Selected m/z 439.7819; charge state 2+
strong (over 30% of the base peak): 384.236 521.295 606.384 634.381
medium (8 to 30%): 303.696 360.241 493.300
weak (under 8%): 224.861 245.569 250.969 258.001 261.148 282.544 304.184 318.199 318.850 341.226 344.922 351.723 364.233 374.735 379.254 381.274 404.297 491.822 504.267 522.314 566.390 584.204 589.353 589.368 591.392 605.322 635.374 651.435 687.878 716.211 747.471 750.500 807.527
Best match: AGVRHIIL (0.90) or NIRHIIL (0.10)
Modifications: none
Elemental formula: C40H71N13O9
Cleavages seen: 7 of 7
Taxon: Mus musculus
Residues whose order the peaks leave open: none
Fragment annotation for the first candidate: b5 2+ at 261.148, internal HII at 364.233, b4 at 384.236, a5 at 493.300, b5-NH3 at 504.267, b5 at 521.295, a6 at 606.384, b6 at 634.381, y5 at 651.435, b7 at 747.471, y6 at 750.500, y7 at 807.527

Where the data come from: Source species: Mus musculus. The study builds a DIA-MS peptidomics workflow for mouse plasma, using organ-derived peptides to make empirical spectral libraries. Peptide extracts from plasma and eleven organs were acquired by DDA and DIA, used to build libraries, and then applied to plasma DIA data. Sample conditions: material: plasma; extract: endogenous peptide extract. No protease was added before measurement. The peptides were measured on timsTOF HT.